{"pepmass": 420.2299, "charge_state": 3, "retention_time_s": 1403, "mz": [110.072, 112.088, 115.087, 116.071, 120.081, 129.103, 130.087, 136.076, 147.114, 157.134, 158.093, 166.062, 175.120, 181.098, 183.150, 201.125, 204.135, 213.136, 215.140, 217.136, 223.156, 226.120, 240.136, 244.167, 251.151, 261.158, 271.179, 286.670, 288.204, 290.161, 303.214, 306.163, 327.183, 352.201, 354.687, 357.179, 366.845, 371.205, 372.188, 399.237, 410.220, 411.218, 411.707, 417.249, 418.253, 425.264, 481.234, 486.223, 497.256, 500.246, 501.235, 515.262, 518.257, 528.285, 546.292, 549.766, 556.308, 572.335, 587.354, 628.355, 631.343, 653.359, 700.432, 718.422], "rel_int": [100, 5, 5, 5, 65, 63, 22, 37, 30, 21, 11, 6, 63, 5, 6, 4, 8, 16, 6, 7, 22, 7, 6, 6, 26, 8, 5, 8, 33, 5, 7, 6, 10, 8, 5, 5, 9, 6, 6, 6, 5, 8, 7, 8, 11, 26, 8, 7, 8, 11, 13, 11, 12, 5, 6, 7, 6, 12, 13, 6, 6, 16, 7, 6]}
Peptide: HITYLIEQNK, 0.99
Monoisotopic mass: 1257.6717 Da | Precursor mass error: -3.1 ppm | Cleavages seen: 7 of 9 | Precursor neutral mass: 1257.668 Da
Peak assignments:
mz,ion
110.072,H immonium
129.103,y1-H2O
130.087,y1-NH3
136.076,Y immonium
147.114,y1
223.156,a2
251.151,b2
261.158,y2
352.201,b3
371.205,y3-H2O
372.188,y3-NH3
497.256,b4-H2O
500.246,y4-H2O
501.235,y4-NH3
515.262,b4
518.257,y4
628.355,b5
631.343,y5

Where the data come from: For digestion, trypsin was used. Fragmentation used: HCD.